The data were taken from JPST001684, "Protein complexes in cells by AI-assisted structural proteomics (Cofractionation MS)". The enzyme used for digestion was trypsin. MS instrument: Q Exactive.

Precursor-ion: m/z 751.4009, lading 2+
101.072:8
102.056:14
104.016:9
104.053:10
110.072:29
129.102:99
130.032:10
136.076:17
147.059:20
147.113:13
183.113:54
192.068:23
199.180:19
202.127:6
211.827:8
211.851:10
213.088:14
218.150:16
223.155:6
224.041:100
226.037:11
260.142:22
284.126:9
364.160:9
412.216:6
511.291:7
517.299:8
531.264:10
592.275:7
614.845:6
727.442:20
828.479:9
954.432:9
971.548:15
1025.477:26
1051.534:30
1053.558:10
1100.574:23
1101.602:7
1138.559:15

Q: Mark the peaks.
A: 129.102 [y1-H2O], 1100.574 [y10], 727.442 [y7], 218.150 [y2], 971.548 [y9], 1138.559 [b11-NH3], 102.056 [imm. E], 147.113 [y1], 531.264 [b5], 104.053 [imm. M], 828.479 [y8], 517.299 [y5], 614.845 [y11^2]

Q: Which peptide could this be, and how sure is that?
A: AAMKEE(me)TPLGLEAK
Assignment confidence: good

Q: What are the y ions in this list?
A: y1, y2, y5, y7, y8, y9, y10 and y11.

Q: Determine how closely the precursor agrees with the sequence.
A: Theory gives m/z 751.4002; the error is then +1.0 ppm.

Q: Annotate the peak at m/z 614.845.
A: The annotation at m/z 614.845 is y11^2, which stands for the last 11 residues (KEETPLGLEAK), charge 2+.

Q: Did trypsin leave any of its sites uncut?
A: Missed sites: 1, after K4.